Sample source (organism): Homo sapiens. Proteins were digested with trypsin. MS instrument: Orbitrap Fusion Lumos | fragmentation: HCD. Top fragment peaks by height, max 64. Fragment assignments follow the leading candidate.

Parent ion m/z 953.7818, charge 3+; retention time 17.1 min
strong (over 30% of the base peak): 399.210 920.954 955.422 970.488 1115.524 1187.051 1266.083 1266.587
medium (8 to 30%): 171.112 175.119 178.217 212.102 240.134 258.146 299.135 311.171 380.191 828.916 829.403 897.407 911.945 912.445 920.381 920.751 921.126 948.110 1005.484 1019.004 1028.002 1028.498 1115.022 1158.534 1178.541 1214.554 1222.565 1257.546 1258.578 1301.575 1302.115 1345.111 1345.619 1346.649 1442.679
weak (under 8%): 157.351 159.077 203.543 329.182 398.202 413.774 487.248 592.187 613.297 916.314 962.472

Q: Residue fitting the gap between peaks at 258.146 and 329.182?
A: With a residue mass of 71.037, alanine (A) matches the gap of 71.036.

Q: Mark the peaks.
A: 175.119 y1 +R, 399.210 y3 +SH, 1005.484 y9, 828.916 y14++, 920.954 y16++ +PS, 970.488 y17++ +V, 1028.002 y18++ +D, 1115.022 y19++ +C(pam), 1158.534 y20++ +S, 1187.051 y21++ +G, 1222.565 y22++ +A, 1266.083 y23++ +S, 1345.111 y25++ +SA, 171.112 b2 +VA, 258.146 b3 +S, 329.182 b4 +A, 487.248 b6 +SA, 920.381 b10, 911.945 y16-H2O++, 912.445 y16-NH3++, 1019.004 y18-H2O++, 1178.541 y21-NH3++, 240.134 b3-H2O, 311.171 b4-H2O, 398.202 b5-H2O, 613.297 b8-H2O, 948.110 precursor-NH3+++, 159.077 internal AS, 1028.498 y18++ 13C, 1115.524 y19++ 13C, 1266.587 y23++ 13C, 1345.619 y25++ 13C

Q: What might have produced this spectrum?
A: VASASAGSC(pam)DVPSPFNHRPGSHLDSHR
Match confidence: strong
Alternatives: none in contention

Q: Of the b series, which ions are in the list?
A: b2, b3, b4, b6 and b10.